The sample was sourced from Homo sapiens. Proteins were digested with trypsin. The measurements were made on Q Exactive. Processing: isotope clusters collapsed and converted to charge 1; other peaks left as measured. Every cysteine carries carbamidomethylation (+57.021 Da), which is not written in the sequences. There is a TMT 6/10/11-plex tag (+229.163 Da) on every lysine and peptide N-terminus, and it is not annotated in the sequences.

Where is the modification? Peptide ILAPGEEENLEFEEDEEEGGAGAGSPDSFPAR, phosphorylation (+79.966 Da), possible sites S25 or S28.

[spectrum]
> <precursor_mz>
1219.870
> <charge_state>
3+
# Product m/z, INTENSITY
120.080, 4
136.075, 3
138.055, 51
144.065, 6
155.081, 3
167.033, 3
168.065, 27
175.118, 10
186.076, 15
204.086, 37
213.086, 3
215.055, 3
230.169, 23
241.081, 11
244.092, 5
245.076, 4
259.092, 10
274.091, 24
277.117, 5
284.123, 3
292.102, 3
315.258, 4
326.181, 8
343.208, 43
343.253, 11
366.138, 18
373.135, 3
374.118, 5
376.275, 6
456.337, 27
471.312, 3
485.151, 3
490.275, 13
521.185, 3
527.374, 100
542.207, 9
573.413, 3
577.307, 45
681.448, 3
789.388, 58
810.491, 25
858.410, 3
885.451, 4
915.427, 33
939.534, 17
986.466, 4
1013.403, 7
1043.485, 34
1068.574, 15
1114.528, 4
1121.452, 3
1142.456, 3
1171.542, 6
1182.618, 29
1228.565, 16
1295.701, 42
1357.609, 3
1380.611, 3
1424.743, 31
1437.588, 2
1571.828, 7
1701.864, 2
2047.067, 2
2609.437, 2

Placement on S25 fits y5 at 577.307 and y7 at 789.388; placement on S28 does not. The residue carrying it is S25: ILAPGEEENLEFEEDEEEGGAGAGS(ph)PDSFPAR.

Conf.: 0.99
Fragment ions: 120.080 [Imm-F], 155.081 [internal-PG], 175.118 [y1], 213.086 [internal-PD], 230.169 [cleaved tag], 241.081 [internal-EE-H2O], 244.092 [internal-EN], 245.076 [internal-ED], 259.092 [internal-EE], 277.117 [internal-EF], 284.123 [internal-PGE], 315.258 [a1], 326.181 [y3-NH3], 343.208 [y3], 343.253 [b1], 373.135 [internal-EEN], 374.118 [internal-EED], 456.337 [b2], 490.275 [y4], 521.185 [internal-FEED], 527.374 [b3], 542.207 [internal-PGEEE], 577.307 [y5], 681.448 [b5], 789.388 [y7], 810.491 [b6], 858.410 [y8-H3PO4], 915.427 [y9-H3PO4], 939.534 [b7], 986.466 [y10-H3PO4], 1013.403 [y9], 1043.485 [y11-H3PO4], 1068.574 [b8], 1114.528 [y12-H3PO4], 1171.542 [y13-H3PO4], 1182.618 [b9], 1228.565 [y14-H3PO4], 1295.701 [b10], 1357.609 [y15-H3PO4], 1424.743 [b11], 1437.588 [y15-H2O]